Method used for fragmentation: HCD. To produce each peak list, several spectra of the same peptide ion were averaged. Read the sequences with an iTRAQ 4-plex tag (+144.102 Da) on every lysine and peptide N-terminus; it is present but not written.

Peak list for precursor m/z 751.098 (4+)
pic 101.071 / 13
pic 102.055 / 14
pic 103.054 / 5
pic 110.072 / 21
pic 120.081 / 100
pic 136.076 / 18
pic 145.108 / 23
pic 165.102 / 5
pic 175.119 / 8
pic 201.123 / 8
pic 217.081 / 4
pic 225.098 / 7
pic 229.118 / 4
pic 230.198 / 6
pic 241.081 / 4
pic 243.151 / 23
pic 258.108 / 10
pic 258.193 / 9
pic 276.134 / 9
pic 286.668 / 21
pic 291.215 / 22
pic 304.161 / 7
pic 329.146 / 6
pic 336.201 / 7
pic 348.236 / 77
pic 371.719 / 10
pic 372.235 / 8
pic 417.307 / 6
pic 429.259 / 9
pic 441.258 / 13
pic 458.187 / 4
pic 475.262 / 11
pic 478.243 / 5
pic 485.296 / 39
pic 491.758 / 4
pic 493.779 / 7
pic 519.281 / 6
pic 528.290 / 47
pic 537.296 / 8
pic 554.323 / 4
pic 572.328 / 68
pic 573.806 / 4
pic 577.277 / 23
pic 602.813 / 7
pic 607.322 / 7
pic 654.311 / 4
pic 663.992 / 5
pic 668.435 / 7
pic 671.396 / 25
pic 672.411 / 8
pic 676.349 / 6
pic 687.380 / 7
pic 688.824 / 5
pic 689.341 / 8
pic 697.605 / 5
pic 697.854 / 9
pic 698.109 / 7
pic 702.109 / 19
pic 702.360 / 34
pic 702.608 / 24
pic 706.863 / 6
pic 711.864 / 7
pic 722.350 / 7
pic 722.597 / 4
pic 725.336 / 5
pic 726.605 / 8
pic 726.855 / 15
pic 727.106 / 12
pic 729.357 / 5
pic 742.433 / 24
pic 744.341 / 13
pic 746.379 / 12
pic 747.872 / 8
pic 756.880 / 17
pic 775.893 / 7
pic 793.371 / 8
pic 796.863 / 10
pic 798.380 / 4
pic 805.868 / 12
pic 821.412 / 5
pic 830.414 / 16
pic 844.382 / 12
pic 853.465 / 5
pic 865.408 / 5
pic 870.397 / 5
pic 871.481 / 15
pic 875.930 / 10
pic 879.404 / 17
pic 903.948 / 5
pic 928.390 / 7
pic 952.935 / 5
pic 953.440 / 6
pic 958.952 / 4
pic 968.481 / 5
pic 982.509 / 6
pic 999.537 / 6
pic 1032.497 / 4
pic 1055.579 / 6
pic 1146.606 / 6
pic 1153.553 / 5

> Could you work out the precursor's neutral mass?
Neutral mass: 3000.363 Da; formula: (m/z − 1.00728) × 4.

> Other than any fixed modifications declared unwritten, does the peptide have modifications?
Yes, namely phosphorylation on S3 and phosphorylation on S8.

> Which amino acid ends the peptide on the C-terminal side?
Lysine, written K.

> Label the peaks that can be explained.
120.081 is imm. F | 348.236 is y(2) | 572.328 is y(4) | 528.290 is b(4)-98 | 485.296 is y(3) | 671.396 is y(5) | 742.433 is y(6) | 577.277 is b(8)-98^2 | 145.108 is whole tag | 243.151 is y(3)^2 | 291.215 is y(1) | 286.668 is y(4)^2 | 110.072 is imm. H | 879.404 is b(14)-98^2 | 871.481 is y(7) | 726.855 is prec-98^4 iso1 | 102.055 is imm. E | 101.071 is imm. Q | 441.258 is b(3)-98 | 805.868 is b(13)-98^2 | 727.106 is prec-98^4 iso2 | 875.930 is y(15)^2 | 371.719 is y(6)^2 | 258.108 is internal QE | 276.134 is internal FQ | 258.193 is b(1) | 429.259 is b(6)-98^2 | 372.235 is b(2) | 672.411 is y(5) iso1 | 726.605 is prec-98^4 | 493.779 is b(7)-98^2 | 711.864 is y(11)^2 | 928.390 is b(14)^2 | 336.201 is y(5)^2 | 225.098 is internal SH | 953.440 is b(15)-98^2 iso1 | 230.198 is a(1) | 999.537 is y(8) | 982.509 is y(8)-17 | 1146.606 is y(9) | 329.146 is internal QEA | 853.465 is y(7)-18 | 952.935 is b(15)-98^2 | 1153.553 is b(8)-98 | 478.243 is b(6)^2 | 458.187 is internal PGSSE | 654.311 is b(10)-98^2 | 491.758 is y(8)-17^2 | 573.806 is y(9)^2 | 217.081 is internal SE | 554.323 is y(4)-18

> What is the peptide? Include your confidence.
INS(ph)SGKES(ph)PGSSEFFQEAVSHGK, probability 85% or INSS(ph)GKES(ph)PGSSEFFQEAVSHGK, probability 15%

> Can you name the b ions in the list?
b1, b2, b6 and b14.

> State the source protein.
Mesoderm induction early response protein 1 (Mier1, Q5UAK0), residues 480 to 502.

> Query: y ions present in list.
y1, y2, y3, y4, y5, y6, y7, y8, y9, y11 and y15.